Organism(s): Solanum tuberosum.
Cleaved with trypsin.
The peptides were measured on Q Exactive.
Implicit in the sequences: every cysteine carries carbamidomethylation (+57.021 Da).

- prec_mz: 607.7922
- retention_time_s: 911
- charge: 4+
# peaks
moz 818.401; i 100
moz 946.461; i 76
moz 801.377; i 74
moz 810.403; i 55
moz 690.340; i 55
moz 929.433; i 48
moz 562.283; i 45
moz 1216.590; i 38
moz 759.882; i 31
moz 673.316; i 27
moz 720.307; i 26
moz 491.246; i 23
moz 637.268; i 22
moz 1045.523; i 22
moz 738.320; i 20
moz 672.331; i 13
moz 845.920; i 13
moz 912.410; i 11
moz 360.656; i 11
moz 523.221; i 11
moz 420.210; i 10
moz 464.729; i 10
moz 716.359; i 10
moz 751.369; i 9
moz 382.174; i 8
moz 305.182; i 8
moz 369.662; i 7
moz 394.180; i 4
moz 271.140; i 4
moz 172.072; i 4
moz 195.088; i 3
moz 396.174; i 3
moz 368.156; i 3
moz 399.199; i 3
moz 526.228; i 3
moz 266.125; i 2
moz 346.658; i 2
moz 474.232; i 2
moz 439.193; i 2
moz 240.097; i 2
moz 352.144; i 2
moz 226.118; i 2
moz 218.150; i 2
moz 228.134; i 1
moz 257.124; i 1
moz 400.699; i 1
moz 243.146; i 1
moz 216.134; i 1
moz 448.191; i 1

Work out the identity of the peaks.
218.150 -> y2; 305.182 -> y3; 420.210 -> y4; 491.246 -> y5; 562.283 -> y6; 690.340 -> y7; 818.401 -> y8; 946.461 -> y9; 1045.523 -> y10; 1216.590 -> y12; 716.359 -> y14^2; 759.882 -> y15^2; 810.403 -> y16^2; 845.920 -> y17^2; 195.088 -> b2; 266.125 -> b3; 394.180 -> b4; 523.221 -> b5; 637.268 -> b6; 738.320 -> b7; 369.662 -> b7^2; 672.331 -> y7-H2O; 673.316 -> y7-NH3; 801.377 -> y8-NH3; 400.699 -> y8-H2O^2; 929.433 -> y9-NH3; 464.729 -> y9-H2O^2; 751.369 -> y15-NH3^2; 720.307 -> b7-H2O; 360.656 -> b7-H2O^2; 396.174 -> b8-H2O^2; 172.072 -> int GN; 216.134 -> int SK; 228.134 -> int VQ; 257.124 -> int QQ; 271.140 -> int GNV; 399.199 -> int GNVQ

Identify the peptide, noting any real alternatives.
GHAQENTATSSKGNVQQQAADSAK
Confidence: 99%
Lower-ranked matches: none in contention

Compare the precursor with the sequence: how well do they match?
The calculated m/z is 607.7916, so the error is +0.9 ppm.

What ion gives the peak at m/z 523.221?
m/z 523.221, ion b5, the first 5 residues (GHAQE), charge 1+.

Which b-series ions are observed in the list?
b2, b3, b4, b5, b6 and b7.